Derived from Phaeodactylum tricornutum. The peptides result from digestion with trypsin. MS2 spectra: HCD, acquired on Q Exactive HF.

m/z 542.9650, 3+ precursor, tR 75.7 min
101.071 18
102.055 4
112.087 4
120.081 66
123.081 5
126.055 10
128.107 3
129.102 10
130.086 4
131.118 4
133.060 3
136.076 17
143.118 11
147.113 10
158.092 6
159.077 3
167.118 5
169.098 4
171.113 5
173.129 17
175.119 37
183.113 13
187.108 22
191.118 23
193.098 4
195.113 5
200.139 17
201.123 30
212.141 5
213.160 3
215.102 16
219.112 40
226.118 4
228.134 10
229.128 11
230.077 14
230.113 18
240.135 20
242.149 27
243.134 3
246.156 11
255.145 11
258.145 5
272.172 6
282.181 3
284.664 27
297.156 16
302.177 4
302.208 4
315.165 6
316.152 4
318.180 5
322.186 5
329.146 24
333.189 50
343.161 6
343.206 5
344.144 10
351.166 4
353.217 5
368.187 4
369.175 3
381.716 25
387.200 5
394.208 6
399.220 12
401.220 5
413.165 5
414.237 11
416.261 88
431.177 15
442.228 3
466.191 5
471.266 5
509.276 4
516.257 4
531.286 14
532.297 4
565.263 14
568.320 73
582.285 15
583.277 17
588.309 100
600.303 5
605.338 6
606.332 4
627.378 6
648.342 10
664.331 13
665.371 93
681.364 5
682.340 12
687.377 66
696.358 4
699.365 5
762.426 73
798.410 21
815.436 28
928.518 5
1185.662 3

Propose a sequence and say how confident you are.
VDNIGTVLQVGDGIAR
How sure: very high, 99%

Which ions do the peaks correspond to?
101.071 [Imm-Q], 112.087 [Imm-R-17], 158.092 [y1-17], 175.119 [y1], 187.108 [a2], 215.102 [b2], 229.128 [y2-17], 230.077 [GDG internal], 240.135 [GTV-18 internal], 242.149 [GIA internal], 246.156 [y2], 258.145 [GTV internal], 329.146 [b3], 343.161 [DNI internal], 399.220 [y8-18^2], 414.237 [a4], 416.261 [y4], 442.228 [b4], 531.286 [y5], 582.285 [b6-18], 583.277 [b6-17], 588.309 [y6], 600.303 [b6], 682.340 [b7-17], 687.377 [y7], 699.365 [b7], 798.410 [y8-17], 815.436 [y8], 928.518 [y9], 1185.662 [y12]
Probable second peptide in the scan: FAVSLDDLPPPQAPR (3+), giving 219.112 [b2], 272.172 [y2], 318.180 [b3], 343.206 [y3], 471.266 [y4], 568.320 [y5], 665.371 [y6], 762.426 [y7]